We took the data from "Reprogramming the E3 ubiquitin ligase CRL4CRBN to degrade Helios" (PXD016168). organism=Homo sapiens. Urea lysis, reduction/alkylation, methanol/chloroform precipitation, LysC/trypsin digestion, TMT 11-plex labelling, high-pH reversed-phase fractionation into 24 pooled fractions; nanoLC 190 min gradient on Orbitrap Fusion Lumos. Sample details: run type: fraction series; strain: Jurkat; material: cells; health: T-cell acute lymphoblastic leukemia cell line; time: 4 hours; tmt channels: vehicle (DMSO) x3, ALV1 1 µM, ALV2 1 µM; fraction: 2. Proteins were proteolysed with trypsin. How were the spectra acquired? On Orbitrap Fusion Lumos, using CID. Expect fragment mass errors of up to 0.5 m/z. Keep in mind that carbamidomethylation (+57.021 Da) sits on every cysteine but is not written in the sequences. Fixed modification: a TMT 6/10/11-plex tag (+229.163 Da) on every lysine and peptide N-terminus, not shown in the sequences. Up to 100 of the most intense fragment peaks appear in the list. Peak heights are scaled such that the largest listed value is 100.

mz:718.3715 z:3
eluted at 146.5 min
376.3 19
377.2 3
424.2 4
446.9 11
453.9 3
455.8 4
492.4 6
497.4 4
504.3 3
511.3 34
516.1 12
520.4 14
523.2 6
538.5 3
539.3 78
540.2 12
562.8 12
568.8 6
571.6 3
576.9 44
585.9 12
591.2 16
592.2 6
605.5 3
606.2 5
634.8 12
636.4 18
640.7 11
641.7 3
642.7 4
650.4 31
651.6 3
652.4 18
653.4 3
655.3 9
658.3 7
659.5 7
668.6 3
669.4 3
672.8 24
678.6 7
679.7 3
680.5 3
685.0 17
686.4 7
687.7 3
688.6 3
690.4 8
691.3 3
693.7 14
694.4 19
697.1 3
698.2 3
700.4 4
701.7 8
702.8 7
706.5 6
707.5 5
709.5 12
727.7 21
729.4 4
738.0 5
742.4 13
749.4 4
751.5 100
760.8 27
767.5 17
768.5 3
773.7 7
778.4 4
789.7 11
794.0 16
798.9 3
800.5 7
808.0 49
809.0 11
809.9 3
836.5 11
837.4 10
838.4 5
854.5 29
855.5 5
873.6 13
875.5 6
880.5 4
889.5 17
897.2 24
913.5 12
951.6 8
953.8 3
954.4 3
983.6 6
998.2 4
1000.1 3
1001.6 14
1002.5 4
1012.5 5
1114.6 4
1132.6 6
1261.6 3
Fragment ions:
y1+ 376.3
y1+ iso1 377.2
b6++ 446.9
b7++ 511.3
y2+ 539.3
y2+ iso1 540.2
b8++ 576.9
b9++ 650.4
y3+ 652.4
y3+ iso1 653.4
b4+ 658.3
b10-H2O++ 685.0
b10++ 693.7
b11-H2O++ 742.4
b11++ 751.5
y4+ 767.5
y4+ iso1 768.5
b12++ 808.0
y5-H2O+ 836.5
y5+ 854.5
y5+ iso1 855.5
b13++ 889.5
y6-H2O+ 983.6
y6+ 1001.6
y6+ iso1 1002.5
y7+ 1132.6
y8+ 1261.6
Plausible peptides: {"DLISHD(-h2o)EMFSDIYK": "70%", "DLISHDE(-h2o)MFSDIYK": "10%", "D(-h2o)LISHDEMFSDIYK": "5%"}
Same sequence; the site is what is uncertain.
Protein match: Translationally-controlled tumor protein (TPT1, P13693)
Position in protein: 6-19
Precursor neutral mass: 2152.093 Da